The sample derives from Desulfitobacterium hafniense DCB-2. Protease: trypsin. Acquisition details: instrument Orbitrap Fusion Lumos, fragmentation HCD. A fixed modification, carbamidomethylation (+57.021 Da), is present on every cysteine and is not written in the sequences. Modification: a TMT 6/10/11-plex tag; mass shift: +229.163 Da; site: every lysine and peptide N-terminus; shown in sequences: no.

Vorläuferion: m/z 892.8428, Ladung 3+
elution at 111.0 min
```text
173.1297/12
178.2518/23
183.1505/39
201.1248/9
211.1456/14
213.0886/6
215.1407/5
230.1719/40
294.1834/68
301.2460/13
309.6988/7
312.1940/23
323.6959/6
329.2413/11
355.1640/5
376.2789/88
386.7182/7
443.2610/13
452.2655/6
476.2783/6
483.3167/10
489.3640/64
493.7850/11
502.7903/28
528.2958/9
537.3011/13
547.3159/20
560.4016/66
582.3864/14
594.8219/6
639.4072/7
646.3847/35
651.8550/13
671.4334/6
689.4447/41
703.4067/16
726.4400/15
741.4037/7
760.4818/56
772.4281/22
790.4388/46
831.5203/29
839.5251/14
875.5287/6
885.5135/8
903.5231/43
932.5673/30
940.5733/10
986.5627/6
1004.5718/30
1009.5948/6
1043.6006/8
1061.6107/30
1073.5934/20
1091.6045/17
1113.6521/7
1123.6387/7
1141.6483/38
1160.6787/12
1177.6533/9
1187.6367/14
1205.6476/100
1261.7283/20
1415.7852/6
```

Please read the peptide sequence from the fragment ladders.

The precursor appears at m/z 892.8428 with charge 3+; its neutral mass is 2675.507 Da.

y fragments, read from the C-terminus, starting with one water and one proton (19.018):
y1 376.2789: +357.2611 = K(+229.16)
y2 489.3640: +113.0851 = L/I
y3 560.4016: +71.0376 = A
y4 689.4447: +129.0431 = E
y5 760.4818: +71.0371 = A
y6 831.5203: +71.0385 = A
y7 932.5673: +101.0470 = T
y8 1061.6107: +129.0434 = E
y9 1160.6787: +99.0680 = V
y10 1261.7283: +101.0496 = T
The whole peptide (MH+) lies 1414.79 above the last y ion, matching an unread stretch

The b series goes from the N-terminus, and its starting value is a proton (1.007):
b1 329.2413: +328.2340 = V with the terminal +229.16
b2 476.2783: +147.0370 = M(+15.99)
b3 547.3159: +71.0376 = A
b4 646.3847: +99.0688 = V
b5 703.4067: +57.0220 = G
b6 790.4388: +87.0321 = S
b7 903.5231: +113.0843 = L/I
b8 1004.5718: +101.0487 = T
b9 1091.6045: +87.0327 = S
b10 1205.6476: +114.0431 = N
b12 1415.7852: +210.1376 = a mass that would fit L/I + P

That gives VM(ox)AVGSLTSN<gap 210.1376>TVETAAEALK; these steps do not settle the rest. Any L could be I.

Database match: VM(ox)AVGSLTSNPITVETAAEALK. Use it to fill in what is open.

210.1376 Da is PI, whose residues add up to 210.137.
Whole peptide: calculated 2675.482 Da, measured 2675.507.

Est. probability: 99%
What each peak is: {"int SL-CO": 173.1297, "int PI-CO": 183.1505, "int SL": 201.1248, "int PI": 211.1456, "int LT": 215.1407, "whole tag": 230.1719, "int PIT-H2O": 294.1834, "a1": 301.2460, "int PIT": 312.1940, "b1": 329.2413, "y1": 376.2789, "b2": 476.2783, "b3-CH4SO": 483.3167, "y2": 489.3640, "b3": 547.3159, "y3": 560.4016, "b4-CH4SO": 582.3864, "b5-CH4SO": 639.4072, "b4": 646.3847, "y4-H2O": 671.4334, "y4": 689.4447, "b5": 703.4067, "b6-CH4SO": 726.4400, "y5": 760.4818, "b6-H2O": 772.4281, "b6": 790.4388, "y6": 831.5203, "b7-CH4SO": 839.5251, "a7": 875.5287, "b7-H2O": 885.5135, "b7": 903.5231, "y7": 932.5673, "b8-CH4SO": 940.5733, "b8-H2O": 986.5627, "b8": 1004.5718, "y8-H2O": 1043.6006, "y8": 1061.6107, "b9-H2O": 1073.5934, "b9": 1091.6045, "b10-CH4SO": 1141.6483, "y9": 1160.6787, "a10": 1177.6533, "b10-H2O": 1187.6367, "b10": 1205.6476, "y10": 1261.7283, "b12": 1415.7852}